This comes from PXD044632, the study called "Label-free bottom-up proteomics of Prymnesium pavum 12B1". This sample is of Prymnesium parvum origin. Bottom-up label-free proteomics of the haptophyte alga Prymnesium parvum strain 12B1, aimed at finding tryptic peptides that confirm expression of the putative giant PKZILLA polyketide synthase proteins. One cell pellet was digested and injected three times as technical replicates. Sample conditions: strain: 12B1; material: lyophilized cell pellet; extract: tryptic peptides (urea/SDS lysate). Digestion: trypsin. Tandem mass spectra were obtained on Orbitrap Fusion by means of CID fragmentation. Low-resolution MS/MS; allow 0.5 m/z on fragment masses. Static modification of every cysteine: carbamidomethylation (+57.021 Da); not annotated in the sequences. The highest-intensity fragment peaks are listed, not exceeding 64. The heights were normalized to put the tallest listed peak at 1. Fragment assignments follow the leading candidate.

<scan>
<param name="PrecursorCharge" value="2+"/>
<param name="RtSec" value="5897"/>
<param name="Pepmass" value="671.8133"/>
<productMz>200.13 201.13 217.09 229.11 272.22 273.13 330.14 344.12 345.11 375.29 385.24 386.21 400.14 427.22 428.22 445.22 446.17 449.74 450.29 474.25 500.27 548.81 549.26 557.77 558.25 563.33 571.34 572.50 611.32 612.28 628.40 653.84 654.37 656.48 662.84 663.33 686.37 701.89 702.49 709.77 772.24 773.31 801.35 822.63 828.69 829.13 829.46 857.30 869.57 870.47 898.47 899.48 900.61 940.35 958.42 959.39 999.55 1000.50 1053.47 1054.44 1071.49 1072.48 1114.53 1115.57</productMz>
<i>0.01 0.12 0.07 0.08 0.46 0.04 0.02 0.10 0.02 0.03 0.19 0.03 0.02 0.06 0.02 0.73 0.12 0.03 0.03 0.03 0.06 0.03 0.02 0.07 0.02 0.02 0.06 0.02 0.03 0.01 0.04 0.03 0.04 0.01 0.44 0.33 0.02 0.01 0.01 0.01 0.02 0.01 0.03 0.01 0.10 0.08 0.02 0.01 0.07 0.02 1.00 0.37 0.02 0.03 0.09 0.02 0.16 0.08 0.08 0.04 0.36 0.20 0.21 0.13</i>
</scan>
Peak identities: 898.47 is y7 | 445.22 is b4 | 272.22 is y2 | 662.84 is precursor-H2O^2 | 899.48 is y7 iso1 | 1071.49 is b9 | 1114.53 is y9 | 1072.48 is b9 iso1 | 385.24 is y3 | 999.55 is y8 | 1115.57 is y9 iso1 | 201.13 is a2 | 446.17 is b4 iso1 | 344.12 is b3 | 958.42 is b8 | 1000.50 is y8 iso1 | 1053.47 is b9-H2O | 229.11 is b2 | 557.77 is y9^2 | 571.34 is y4 | 500.27 is y8^2 | 427.22 is b4-H2O | 1054.44 is b9-H2O iso1 | 801.35 is y6 | 386.21 is y3 iso1 | 548.81 is y9-H2O^2 | 449.74 is y7^2 | 940.35 is b8-H2O | 772.24 is b7 | 959.39 is b8 iso1 | 572.50 is y4 iso1 | 773.31 is b7 iso1
Likeliest peptide: DLDTPDDWIPR, firm
Modifications: none | Share of listed intensity explained: 81% | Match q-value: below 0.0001 | Source protein: Nitrate reductase (AB1Y20_022761, A0AB34JHZ0) | Position in protein: 57-67 | Species: Prymnesium parvum | Measured neutral mass: 1341.612 Da